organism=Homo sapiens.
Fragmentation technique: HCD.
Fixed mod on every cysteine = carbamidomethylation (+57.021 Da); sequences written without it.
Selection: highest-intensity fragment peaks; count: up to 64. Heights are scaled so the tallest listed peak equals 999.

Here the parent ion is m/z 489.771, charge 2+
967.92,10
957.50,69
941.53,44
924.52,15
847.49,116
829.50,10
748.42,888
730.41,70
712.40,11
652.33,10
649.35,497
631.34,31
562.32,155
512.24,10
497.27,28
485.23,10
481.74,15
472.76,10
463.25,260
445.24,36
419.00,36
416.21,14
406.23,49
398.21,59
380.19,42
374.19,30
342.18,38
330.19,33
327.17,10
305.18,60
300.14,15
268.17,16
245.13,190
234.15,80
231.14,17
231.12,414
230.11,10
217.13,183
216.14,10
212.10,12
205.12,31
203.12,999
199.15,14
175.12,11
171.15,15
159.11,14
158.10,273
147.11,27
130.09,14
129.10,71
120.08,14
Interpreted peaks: y1 +K at 147.11; y2 +S at 234.15; y3 +A at 305.18; y4 +T at 406.23; y5 +G at 463.25; y6 +V at 562.32; y7 +S at 649.35; y8 +V at 748.42; y9 +V at 847.49; b2 +MV at 231.12; b3 +V at 330.19; y1-H2O at 129.10; y1-NH3 at 130.09; y2-H2O at 216.14; y5-H2O at 445.24; y7-H2O at 631.34; y8-H2O at 730.41; a2 at 203.12; internal VV-CO at 171.15; internal VV at 199.15; internal GTA-H2O at 212.10; internal GTA at 230.11
Candidate: MVVSVGTASK
Estimated probability: 99%
Modifications: none; Calculated monoisotopic mass: 977.5216 Da; Intensity explained: 76%; Backbone bonds with an ion: 9 of 9; Organism: Homo sapiens; Neutral mass: 977.527 Da; Residues whose order the peaks leave open: none